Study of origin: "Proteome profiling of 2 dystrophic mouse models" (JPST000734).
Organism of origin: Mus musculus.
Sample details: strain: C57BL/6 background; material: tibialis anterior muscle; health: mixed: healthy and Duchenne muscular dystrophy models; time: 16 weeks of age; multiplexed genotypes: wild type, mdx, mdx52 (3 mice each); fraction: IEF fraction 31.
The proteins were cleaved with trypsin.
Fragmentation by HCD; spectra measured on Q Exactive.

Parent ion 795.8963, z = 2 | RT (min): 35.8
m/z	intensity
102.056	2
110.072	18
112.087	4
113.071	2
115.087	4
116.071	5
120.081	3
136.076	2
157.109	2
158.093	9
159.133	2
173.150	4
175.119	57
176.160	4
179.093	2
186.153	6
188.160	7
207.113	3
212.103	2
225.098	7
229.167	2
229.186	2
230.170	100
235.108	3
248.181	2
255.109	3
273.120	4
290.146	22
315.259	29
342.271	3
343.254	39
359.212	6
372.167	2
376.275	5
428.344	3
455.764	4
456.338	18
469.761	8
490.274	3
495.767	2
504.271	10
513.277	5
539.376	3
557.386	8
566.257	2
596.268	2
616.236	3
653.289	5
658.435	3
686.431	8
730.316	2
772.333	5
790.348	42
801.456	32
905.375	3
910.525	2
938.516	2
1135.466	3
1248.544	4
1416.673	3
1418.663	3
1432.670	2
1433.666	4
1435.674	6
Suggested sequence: [TMT6plex]-ILTEDHSFEDR
Reliability: 0.90
Explained intensity: 83%
Backbone bonds with an ion: 9 of 10
Peptide ends: one end was not made by the enzyme
Peak identities: {"102.06": "E immonium", "110.07": "H immonium", "112.09": "R-NH3 immonium", "120.08": "F immonium", "157.11": "y1-H2O", "158.09": "y1-NH3", "175.12": "y1", "207.11": "internal SF-CO", "225.10": "internal HS", "230.17": "cleaved tag", "235.11": "internal SF", "273.12": "y2-NH3", "290.15": "y2", "315.26": "a1", "343.25": "b1", "372.17": "internal HSF", "428.34": "a2", "456.34": "b2", "469.76": "b6 2+", "504.27": "b7-H2O 2+", "513.28": "b7 2+", "539.38": "b3-H2O", "557.39": "b3", "566.26": "y4", "653.29": "y5", "658.44": "a4", "686.43": "b4", "772.33": "y6-H2O", "790.35": "y6", "801.46": "b5", "905.38": "y7", "910.53": "a6", "938.52": "b6", "1135.47": "y9", "1248.54": "y10", "1416.67": "b10"}